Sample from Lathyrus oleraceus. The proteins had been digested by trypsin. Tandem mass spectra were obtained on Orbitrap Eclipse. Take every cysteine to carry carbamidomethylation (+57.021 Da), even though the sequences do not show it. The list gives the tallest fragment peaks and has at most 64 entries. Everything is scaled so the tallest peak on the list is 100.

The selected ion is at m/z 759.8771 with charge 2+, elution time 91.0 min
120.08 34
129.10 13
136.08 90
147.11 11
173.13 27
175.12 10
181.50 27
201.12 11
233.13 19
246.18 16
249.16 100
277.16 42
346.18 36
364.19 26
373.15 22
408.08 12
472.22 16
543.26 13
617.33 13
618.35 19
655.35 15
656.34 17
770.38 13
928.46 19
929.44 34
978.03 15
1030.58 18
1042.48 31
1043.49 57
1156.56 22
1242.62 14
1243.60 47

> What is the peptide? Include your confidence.
YLSINGTDFFDVK
Match probability: 0.99
Other possibilities: -

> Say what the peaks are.
mz,ion
147.11,y1
246.18,y2
655.35,y5
770.38,y6
928.46,y8
1042.48,y9
1242.62,y11
277.16,b2
364.19,b3
129.10,y1-H2O
346.18,b3-H2O
249.16,a2
173.13,LS-CO internal
201.12,LS internal
120.08,immonium F
136.08,immonium Y

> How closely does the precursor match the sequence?
Error in ppm: -0.4 (calculated m/z 759.8774).

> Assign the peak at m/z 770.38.
Assignment for m/z 770.38: y6, i.e. the last 6 residues (DFFDVK), charge 1+.

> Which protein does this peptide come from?
Cadmium-induced protein AS8 (KIW84_043287, A0A9D5ATT0, Pisum sativum), residues 129 to 141.